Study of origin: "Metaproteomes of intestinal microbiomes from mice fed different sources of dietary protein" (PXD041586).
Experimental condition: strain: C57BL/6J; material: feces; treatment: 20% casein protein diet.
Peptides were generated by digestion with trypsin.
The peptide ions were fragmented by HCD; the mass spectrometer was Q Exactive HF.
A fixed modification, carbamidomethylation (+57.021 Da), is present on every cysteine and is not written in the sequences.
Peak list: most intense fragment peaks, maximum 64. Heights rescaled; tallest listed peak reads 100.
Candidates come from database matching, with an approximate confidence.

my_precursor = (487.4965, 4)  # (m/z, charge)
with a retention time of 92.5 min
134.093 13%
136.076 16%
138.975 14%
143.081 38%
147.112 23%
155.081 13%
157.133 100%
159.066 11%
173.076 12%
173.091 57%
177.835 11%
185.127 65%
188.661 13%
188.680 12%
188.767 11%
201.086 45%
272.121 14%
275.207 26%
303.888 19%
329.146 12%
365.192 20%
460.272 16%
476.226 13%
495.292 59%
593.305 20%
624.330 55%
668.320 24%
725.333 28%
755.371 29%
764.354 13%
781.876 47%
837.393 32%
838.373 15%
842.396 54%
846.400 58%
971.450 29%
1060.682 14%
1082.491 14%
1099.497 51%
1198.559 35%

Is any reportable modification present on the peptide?
No reportable modification.

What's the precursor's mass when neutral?
1945.957 Da, from (m/z − 1.00728) × 4.

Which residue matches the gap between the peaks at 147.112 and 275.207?
Peak-to-peak difference 128.095; matches lysine (K), residue mass 128.095.

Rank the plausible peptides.
LAAELNHVQESMEGYKK
Assignment confidence: 0.98

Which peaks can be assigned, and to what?
y1 at 147.112; y2 at 275.207; y4 at 495.292; y5 at 624.330; y6 at 755.371; y7 at 842.396; y8 at 971.450; y9 at 1099.497; y10 at 1198.559; y11 2+ at 668.320; y12 2+ at 725.333; y13 2+ at 781.876; y14 2+ at 846.400; b2 at 185.127; y9-NH3 at 1082.491; y14-H2O 2+ at 837.393; a2 at 157.133; AA internal at 143.081; AE-CO internal at 173.091; AE internal at 201.086; AAE internal at 272.121; LNH internal at 365.192; immonium Y at 136.076

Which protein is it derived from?
Keratin, type II cuticular 87 (Krt87, Q6IMF0, Mus musculus), residues 181 to 197.